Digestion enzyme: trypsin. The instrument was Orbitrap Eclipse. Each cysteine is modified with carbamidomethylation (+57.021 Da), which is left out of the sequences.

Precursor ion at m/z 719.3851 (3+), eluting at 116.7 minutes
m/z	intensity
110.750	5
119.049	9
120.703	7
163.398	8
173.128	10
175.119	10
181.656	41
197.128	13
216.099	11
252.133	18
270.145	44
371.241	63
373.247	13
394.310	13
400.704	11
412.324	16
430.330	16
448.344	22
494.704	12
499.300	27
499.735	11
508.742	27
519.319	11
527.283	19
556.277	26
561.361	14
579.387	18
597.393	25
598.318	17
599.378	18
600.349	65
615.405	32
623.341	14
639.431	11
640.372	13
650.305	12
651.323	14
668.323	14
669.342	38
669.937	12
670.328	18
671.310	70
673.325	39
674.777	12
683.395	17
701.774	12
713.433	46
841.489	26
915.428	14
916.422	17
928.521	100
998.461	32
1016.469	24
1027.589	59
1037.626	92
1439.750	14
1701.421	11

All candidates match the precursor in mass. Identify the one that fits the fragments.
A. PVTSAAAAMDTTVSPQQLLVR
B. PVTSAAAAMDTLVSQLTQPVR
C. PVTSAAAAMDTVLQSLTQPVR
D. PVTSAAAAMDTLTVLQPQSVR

The answer is PVTSAAAAMDTLVSQLTQPVR, option B.

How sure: very high, 99%
Peak assignments:
* 175.119 = y1
* 197.128 = b2
* 371.241 = y3
* 499.300 = y4
* 527.283 = b6
* 598.318 = b7
* 600.349 = y5
* 713.433 = y6
* 841.489 = y7
* 915.428 = b10
* 928.521 = y8
* 998.461 = b11-H2O
* 1016.469 = b11
* 1027.589 = y9